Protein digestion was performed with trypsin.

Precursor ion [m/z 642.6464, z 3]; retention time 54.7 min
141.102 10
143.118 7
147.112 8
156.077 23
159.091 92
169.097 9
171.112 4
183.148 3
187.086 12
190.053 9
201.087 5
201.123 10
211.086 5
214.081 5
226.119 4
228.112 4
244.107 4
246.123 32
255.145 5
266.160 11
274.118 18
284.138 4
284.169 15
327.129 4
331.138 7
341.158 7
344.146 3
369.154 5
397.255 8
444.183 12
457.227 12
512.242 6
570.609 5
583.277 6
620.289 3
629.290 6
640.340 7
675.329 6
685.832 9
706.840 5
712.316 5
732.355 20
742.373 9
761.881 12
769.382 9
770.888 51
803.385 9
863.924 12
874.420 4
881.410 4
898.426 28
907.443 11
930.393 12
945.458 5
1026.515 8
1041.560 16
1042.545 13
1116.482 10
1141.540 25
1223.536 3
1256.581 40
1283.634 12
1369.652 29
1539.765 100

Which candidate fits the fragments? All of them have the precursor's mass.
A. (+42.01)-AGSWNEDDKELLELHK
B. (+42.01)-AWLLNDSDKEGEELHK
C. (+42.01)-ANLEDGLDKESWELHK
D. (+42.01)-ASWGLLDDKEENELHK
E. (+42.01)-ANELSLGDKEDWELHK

D
Matches (b and y ions) = 4 for A, 4 for B, 3 for C, 13 for D and 5 for E.

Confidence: confident, 99%
Labelled peaks: 147.112 is y1, 284.169 is y2, 397.255 is y3, 640.340 is y5, 769.382 is y6, 898.426 is y7, 1026.515 is y8, 1141.540 is y9, 1256.581 is y10, 1369.652 is y11, 1539.765 is y13, 201.087 is b2, 444.183 is b4, 266.160 is y2-H2O, 881.410 is y7-NH3, 761.881 is y13-NH3++, 369.154 is b3-H2O, 143.118 is internal GL-CO, 171.112 is internal GL, 244.107 is internal WG, 246.123 is internal SW-CO, 274.118 is internal SW, 331.138 is internal SWG, 344.146 is internal LDD, 457.227 is internal LLDD, 159.091 is Imm-W
Likely interfering peptide: DLLSNVGSGGAAAAPSAGGAAAAGGAAAEEK (4+, m/z 643.07): 675.329 is y7, 732.355 is y8, 803.385 is y9, 874.420 is y10, 945.458 is y11